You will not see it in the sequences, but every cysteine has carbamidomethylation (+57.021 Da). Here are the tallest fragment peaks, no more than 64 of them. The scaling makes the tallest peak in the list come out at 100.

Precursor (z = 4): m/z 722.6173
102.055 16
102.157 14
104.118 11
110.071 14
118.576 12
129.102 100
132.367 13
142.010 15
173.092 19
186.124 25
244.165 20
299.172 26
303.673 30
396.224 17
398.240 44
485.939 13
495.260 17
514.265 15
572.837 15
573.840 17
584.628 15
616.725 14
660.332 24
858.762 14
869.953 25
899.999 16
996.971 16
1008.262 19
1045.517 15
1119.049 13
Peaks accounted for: nothing assigned
Proposed peptides: no peptide assigned

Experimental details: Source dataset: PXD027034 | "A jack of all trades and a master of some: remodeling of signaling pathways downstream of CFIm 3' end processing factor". Sample organism: Homo sapiens. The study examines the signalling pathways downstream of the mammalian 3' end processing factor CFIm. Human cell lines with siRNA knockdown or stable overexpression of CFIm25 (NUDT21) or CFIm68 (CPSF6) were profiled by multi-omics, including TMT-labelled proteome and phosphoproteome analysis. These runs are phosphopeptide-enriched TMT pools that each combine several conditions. Sample details: material: cultured cells (cell line). Tandem mass spectra were obtained on Q Exactive HF.